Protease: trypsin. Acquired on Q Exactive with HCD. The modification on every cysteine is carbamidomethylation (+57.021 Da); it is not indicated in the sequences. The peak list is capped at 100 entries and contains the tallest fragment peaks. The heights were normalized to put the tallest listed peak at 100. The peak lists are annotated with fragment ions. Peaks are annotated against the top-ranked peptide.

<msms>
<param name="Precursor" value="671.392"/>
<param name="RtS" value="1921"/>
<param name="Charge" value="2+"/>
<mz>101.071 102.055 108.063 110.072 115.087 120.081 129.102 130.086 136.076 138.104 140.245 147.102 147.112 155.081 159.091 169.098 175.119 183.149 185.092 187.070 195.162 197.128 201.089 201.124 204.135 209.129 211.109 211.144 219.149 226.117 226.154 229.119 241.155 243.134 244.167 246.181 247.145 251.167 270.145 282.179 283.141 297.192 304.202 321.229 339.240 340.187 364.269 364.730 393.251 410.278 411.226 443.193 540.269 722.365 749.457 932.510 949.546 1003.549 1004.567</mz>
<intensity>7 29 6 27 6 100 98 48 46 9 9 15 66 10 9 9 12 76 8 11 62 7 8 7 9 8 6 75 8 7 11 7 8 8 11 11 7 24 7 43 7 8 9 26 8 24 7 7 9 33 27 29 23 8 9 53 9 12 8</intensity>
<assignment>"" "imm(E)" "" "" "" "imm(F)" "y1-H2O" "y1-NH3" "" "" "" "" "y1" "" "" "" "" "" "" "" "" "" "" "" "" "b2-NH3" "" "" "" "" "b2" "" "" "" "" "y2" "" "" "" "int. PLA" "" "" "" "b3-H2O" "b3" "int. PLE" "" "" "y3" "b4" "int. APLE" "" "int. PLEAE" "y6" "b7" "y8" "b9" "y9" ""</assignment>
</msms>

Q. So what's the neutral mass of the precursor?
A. It comes to 1340.769 Da, via (m/z − 1.00728) × 2.

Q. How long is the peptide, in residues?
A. Residues: 12.

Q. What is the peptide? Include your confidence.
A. KPLAPLEAEFVK
Certainty: 0.99
Alternative assignments: none in contention

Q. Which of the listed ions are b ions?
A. b2, b3, b4, b7 and b9.

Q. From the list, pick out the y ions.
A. y1, y2, y3, y6, y8 and y9.